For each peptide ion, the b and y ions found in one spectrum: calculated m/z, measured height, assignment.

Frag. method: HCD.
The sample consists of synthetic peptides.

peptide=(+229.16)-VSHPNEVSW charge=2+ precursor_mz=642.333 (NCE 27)
205.10 (4) [y1+]
292.13 (9) [y2+]
329.24 (2) [b1+]
382.72 (14) [b5++]
416.27 (4) [b2+]
447.24 (100) [b6++]
496.77 (91) [b7++]
540.29 (47) [b8++]
553.33 (51) [b3+]
731.34 (13) [y6+]
764.43 (3) [b5+]
893.47 (7) [b6+]
992.54 (8) [b7+]
1079.57 (1) [b8+]

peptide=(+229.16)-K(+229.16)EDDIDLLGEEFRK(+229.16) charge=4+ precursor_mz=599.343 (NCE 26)
294.22 (6) [b1++]
340.23 (100) [y3++]
358.74 (13) [b2++]
376.28 (7) [y1+]
404.75 (37) [y4++]
416.25 (64) [b3++]
473.77 (64) [b4++]
497.78 (4) [y6++]
530.31 (6) [b5++]
554.32 (6) [y7++]
587.82 (58) [b6++]
610.86 (46) [y8++]
644.36 (18) [b7++]
668.38 (7) [y9++]
673.70 (4) [b13+++]
700.91 (16) [b8++]
724.92 (40) [y10++]
729.42 (11) [b9++]
782.43 (35) [y11++]
793.94 (26) [b10++]
858.46 (44) [b11++]
904.47 (3) [y13++]

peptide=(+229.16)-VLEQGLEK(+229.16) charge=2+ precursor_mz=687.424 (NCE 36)
329.24 (100) [b1+]
376.28 (62) [y1+]
442.32 (49) [b2+]
505.32 (36) [y2+]
571.37 (67) [b3+]
618.40 (15) [y3+]
675.42 (52) [y4+]
699.42 (30) [b4+]
756.45 (31) [b5+]
803.48 (35) [y5+]
869.53 (26) [b6+]
932.53 (35) [y6+]
998.57 (26) [b7+]
1045.61 (64) [y7+]